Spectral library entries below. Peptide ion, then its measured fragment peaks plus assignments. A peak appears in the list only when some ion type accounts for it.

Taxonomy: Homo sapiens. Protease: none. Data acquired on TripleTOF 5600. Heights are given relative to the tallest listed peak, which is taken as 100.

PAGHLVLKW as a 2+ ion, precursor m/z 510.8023
70.068(18) imm P
84.081(5) imm K-NH3
110.069(7) imm H
159.091(11) imm W
169.096(9) b2
205.096(20) y1
335.184(16) a4
363.178(8) b4
446.270(7) y3
448.270(13) a5
476.265(29) b5
547.339(7) a6
557.311(5) b6-H2O
575.331(15) b6
688.414(10) b7
795.478(12) y6
816.510(23) b8
1020.599(100) precursor
Confidence in the match: secure, 99%

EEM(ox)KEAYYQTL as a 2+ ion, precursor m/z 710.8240
84.046(22) imm E-H2O
101.072(22) imm Q
132.100(11) y1
136.076(100) imm Y
212.104(14) internal-QT-H2O
215.138(20) y2-H2O
230.114(14) internal-QT
231.097(21) a2
233.150(67) y2
259.093(14) b2
292.132(36) internal-YQ
343.195(13) y3-H2O
388.117(35) b3-H2O
406.135(8) b3
516.213(10) b4-H2O
645.258(17) b5-H2O
645.277(8) b10(2+)
670.310(10) y5-NH3
716.294(25) b6-H2O
734.303(8) b6
879.357(41) b7-H2O
897.370(11) b7
1060.428(13) b8
1170.468(11) b9-H2O
1271.511(17) b10-H2O
Confidence in the match: secure, 99%

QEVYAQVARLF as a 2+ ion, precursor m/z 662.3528
72.083(13) imm V
101.072(6) a1
136.077(23) imm Y
230.112(18) a2
235.141(6) internal-VY-CO
240.097(34) b2-H2O
241.080(7) b2-NH3
258.109(27) b2
263.139(5) internal-VY
279.168(6) y2
339.162(10) b3-H2O
340.150(19) b3-NH3
357.176(23) b3
363.161(9) internal-YAQ
418.241(5) y3-NH3
435.269(12) y3
455.267(4) internal-QVAR
462.233(4) internal-VYAQ
502.217(4) b4-H2O
503.208(14) b4-NH3
506.303(38) y4
574.247(9) b5-NH3
579.816(4) b10(2+)
605.373(42) y5
701.316(5) b6-H2O
716.402(8) y6-NH3
733.428(50) y6
804.466(83) y7
967.523(100) y8
1027.522(14) b9-H2O
1066.588(61) y9
1140.609(9) b10-H2O
1195.633(10) y10
Confidence in the match: secure, 99%